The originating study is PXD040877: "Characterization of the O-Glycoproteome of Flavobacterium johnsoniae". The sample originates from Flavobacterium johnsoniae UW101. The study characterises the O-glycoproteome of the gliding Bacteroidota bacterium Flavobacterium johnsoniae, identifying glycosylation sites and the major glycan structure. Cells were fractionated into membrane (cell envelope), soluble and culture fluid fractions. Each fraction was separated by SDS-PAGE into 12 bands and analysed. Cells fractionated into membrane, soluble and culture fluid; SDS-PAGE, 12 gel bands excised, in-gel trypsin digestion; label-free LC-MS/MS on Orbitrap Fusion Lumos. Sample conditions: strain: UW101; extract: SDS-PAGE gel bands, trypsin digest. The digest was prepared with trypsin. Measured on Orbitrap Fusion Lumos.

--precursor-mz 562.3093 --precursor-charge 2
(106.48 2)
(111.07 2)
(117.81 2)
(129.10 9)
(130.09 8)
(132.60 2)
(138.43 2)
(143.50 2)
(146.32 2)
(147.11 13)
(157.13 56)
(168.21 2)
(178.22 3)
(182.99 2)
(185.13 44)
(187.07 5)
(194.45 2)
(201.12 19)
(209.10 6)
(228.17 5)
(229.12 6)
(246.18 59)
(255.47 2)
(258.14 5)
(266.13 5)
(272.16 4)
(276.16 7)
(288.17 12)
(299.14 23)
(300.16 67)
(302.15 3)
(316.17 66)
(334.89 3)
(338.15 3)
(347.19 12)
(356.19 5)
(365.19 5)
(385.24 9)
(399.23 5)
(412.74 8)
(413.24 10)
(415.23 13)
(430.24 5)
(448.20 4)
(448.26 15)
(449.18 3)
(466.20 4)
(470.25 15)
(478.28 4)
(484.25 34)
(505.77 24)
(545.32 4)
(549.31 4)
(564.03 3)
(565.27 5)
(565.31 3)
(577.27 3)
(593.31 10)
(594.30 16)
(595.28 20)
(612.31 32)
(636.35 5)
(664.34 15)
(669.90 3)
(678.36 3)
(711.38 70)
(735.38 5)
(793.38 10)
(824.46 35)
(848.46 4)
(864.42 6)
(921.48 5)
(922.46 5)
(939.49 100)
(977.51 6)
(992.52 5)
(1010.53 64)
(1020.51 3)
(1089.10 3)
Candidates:
1. IADIVQHAEK, 99%
Mods: none | Precursor mass error: +0.6 ppm | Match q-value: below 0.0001 | Source protein: Hypothetical lipoprotein (Fjoh_1698, A5FJ83) | Protein positions: 378-387 | Species: Flavobacterium johnsoniae | Residues the ladder does not order: none
Fragment matches: {"y1 +K": 147.11, "y2 +E": 276.16, "y3 +A": 347.19, "y4 +H": 484.25, "y5 +Q": 612.31, "y6 +V": 711.38, "y6++": 356.19, "y7 +I": 824.46, "y7++": 412.74, "y8 +D": 939.49, "y8++": 470.25, "y9 +A": 1010.53, "y9++": 505.77, "b2 +IA": 185.13, "b3 +D": 300.16, "b4 +I": 413.24, "b8": 848.46, "b9 +E": 977.51, "y1-H2O": 129.10, "y1-NH3": 130.09, "y2-H2O": 258.14, "y5-H2O": 594.30, "y5-NH3": 595.28, "y8-H2O": 921.48, "y8-NH3": 922.46, "y9-H2O": 992.52, "a2": 157.13, "a3": 272.16, "a4": 385.24, "int AD": 187.07, "int DI-CO": 201.12, "int HA": 209.10, "int DI": 229.12, "int QH": 266.13, "int HAE": 338.15, "int VQH": 365.19, "int ADIV": 399.23, "int QHAE": 466.20, "int IVQH": 478.28}